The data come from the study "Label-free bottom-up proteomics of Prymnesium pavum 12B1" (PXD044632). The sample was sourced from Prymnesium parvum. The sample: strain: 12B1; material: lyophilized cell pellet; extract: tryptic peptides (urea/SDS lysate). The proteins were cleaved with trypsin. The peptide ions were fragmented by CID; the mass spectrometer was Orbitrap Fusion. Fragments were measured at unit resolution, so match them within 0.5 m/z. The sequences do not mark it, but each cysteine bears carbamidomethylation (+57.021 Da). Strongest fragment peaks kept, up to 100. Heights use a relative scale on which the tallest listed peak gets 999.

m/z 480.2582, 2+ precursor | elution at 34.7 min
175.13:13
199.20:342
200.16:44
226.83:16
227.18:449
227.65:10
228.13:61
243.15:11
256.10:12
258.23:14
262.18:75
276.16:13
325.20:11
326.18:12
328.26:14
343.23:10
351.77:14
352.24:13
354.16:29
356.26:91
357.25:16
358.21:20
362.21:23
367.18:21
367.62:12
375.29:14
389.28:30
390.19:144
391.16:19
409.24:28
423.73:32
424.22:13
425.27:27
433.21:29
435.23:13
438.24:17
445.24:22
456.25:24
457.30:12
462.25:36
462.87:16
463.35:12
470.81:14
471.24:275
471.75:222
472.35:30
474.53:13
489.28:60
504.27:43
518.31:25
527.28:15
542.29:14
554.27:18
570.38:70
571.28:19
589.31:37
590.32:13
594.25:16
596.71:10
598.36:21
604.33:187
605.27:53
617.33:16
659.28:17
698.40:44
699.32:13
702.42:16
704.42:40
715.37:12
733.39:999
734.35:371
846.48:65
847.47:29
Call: ILEDVQSR, 99%
Mods: none
Formula: C40H70N12O15
Calculated mass: 958.5084 Da
Mass error: -6.8 ppm
Matched intensity: 67%
Bond coverage: 6 of 7
From protein: RNA helicase (AB1Y20_005435, A0AB34J456)
Species: Prymnesium parvum
What each peak is: 199.20 = a2+, 227.18 = b2+, 262.18 = y2+, 356.26 = b3+, 357.25 = b3+ 13C, 367.18 = y6++, 390.19 = y3+, 391.16 = y3+ 13C, 423.73 = y7++, 489.28 = y4+, 570.38 = b5+, 571.28 = b5+ 13C, 604.33 = y5+, 605.27 = y5+ 13C, 698.40 = b6+, 699.32 = b6+ 13C, 733.39 = y6+, 734.35 = y6+ 13C, 846.48 = y7+, 847.47 = y7+ 13C